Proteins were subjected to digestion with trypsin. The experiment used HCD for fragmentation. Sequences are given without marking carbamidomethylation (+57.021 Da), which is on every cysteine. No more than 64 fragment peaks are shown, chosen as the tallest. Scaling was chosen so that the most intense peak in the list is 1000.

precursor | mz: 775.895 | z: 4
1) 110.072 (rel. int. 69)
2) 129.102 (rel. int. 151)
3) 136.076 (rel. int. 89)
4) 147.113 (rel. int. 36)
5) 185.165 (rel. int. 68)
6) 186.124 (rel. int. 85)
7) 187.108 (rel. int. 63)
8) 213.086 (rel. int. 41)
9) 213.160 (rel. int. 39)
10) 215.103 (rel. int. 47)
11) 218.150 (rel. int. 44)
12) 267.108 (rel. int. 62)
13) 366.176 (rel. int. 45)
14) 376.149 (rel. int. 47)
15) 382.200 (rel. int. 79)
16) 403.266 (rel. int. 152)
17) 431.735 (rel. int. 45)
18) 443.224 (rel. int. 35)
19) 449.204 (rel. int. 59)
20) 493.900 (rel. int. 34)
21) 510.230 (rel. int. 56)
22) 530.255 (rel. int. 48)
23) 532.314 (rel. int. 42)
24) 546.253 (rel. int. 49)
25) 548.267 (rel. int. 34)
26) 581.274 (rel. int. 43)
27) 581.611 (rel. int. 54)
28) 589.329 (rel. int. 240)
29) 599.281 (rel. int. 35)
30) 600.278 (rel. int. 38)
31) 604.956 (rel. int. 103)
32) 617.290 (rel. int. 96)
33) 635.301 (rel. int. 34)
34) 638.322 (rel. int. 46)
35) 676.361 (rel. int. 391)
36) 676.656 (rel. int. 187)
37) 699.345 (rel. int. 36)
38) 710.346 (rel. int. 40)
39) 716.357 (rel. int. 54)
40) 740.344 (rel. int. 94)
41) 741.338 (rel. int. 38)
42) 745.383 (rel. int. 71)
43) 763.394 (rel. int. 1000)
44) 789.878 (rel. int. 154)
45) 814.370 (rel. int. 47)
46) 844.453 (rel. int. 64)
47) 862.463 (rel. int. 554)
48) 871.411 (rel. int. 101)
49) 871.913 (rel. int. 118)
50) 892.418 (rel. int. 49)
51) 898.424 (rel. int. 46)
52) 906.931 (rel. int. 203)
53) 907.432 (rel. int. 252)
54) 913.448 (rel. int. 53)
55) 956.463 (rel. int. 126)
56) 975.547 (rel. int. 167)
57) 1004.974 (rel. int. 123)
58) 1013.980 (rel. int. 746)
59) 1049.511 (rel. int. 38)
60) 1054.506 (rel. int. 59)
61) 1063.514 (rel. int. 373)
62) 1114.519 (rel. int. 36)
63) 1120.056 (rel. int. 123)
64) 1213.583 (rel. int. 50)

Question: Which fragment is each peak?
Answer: 110.072 -> imm(H), 129.102 -> y1-H2O, 136.076 -> imm(Y), 147.113 -> y1, 185.165 -> internal VL-CO, 186.124 -> internal GK, 187.108 -> internal VS, 213.160 -> internal VL, 215.103 -> internal VD, 218.150 -> y2, 267.108 -> internal HE, 366.176 -> internal EVH, 382.200 -> y8^2, 403.266 -> y4, 431.735 -> y9^2, 449.204 -> internal YAVD, 493.900 -> b12^3, 510.230 -> b4, 532.314 -> y5, 581.274 -> b14^3, 581.611 -> b14^3 13C, 589.329 -> y6, 604.956 -> b15^3, 638.322 -> b5, 676.361 -> y7, 740.344 -> b12^2, 745.383 -> y8-H2O, 763.394 -> y8, 789.878 -> b13^2, 844.453 -> y9-H2O, 862.463 -> y9, 871.411 -> b14^2, 871.913 -> b14^2 13C, 898.424 -> b15-NH3^2, 906.931 -> b15^2, 907.432 -> b15^2 13C, 956.463 -> b16^2, 975.547 -> y10, 1004.974 -> b17-H2O^2, 1013.980 -> b17^2, 1054.506 -> b18-H2O^2, 1063.514 -> b18^2, 1114.519 -> b9, 1120.056 -> b19^2, 1213.583 -> b10

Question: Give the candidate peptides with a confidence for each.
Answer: {"KDHEKAEFEVHEVYAVDVLVSSGEGKAK": 0.99}